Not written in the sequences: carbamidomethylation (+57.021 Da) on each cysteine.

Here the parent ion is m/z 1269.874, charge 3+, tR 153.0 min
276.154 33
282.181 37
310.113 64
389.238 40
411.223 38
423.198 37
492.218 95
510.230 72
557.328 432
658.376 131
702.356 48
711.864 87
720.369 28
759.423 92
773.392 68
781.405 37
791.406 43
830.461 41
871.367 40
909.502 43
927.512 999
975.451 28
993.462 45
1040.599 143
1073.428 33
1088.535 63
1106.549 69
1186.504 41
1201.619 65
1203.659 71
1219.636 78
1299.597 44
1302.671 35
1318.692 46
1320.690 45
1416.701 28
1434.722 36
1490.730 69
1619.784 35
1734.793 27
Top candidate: GHDLSPLASDILTNTS[Phospho]GS[Phospho]M[Oxidation]DEGDDYLPATTPALEK (confidence 0.45); or GHDLSPLASDILTNT[Phospho]S[Phospho]GSM[Oxidation]DEGDDYLPATTPALEK (confidence 0.20); or GHDLSPLASDILTNT[Phospho]SGS[Phospho]M[Oxidation]DEGDDYLPATTPALEK (confidence 0.15); or anything else (confidence 0.20)
Explained peaks for the first candidate:
* 927.512 = y9
* 557.328 = y5
* 1040.599 = y10
* 658.376 = y6
* 492.218 = b5-H2O
* 759.423 = y7
* 1219.636 = b12
* 510.230 = b5
* 1203.659 = y11
* 1106.549 = b11
* 1490.730 = y14
* 773.392 = b8-H2O
* 1201.619 = b12-H2O
* 310.113 = b3
* 1088.535 = b11-H2O
* 702.356 = b7-H2O
* 1318.692 = y12
* 1320.690 = b13
* 993.462 = b10
* 909.502 = y9-H2O
* 791.406 = b8
* 830.461 = y8
* 389.238 = y3
* 411.223 = int PALE
* 282.181 = int PLA
* 423.198 = b4
* 1434.722 = b14
* 1302.671 = b13-H2O
* 1619.784 = y15
* 276.154 = y2
* 975.451 = b10-H2O
* 720.369 = b7
* 1416.701 = b14-H2O
* 1734.793 = y16

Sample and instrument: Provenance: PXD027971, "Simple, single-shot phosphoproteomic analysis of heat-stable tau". Organisms in this study: Macaca mulatta and Rattus norvegicus. Conditions of this sample: material: dorsolateral prefrontal cortex; time: 25.3 years of age; age group: aged; extract: heat-stable fraction, TiO2 phosphopeptide enrichment. The proteins were cleaved with trypsin. Spectra were acquired on Q Exactive.